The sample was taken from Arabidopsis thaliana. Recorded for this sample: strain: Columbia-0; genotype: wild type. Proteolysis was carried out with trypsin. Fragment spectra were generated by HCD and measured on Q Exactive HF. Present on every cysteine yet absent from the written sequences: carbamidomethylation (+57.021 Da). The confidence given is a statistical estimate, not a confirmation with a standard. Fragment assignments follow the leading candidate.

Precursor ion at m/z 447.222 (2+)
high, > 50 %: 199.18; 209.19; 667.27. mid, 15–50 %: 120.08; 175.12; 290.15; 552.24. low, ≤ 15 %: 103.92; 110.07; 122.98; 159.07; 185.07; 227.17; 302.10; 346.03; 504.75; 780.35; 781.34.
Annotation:
y1 +R 175.12
y2 +D 290.15
y4 +FD 552.24
y5 +D 667.27
y6 +L 780.35
b2 +LL 227.17
a2 199.18
immonium F 120.08
Candidate: LLDFDDR
Confidence in the match: 0.99
Chemical formula: C39H60N10O14
Intensity explained: 71%
Bond coverage: 5 of 6
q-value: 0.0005
Neutral mass: 892.429 Da
Stretches of unproven order: F4-D5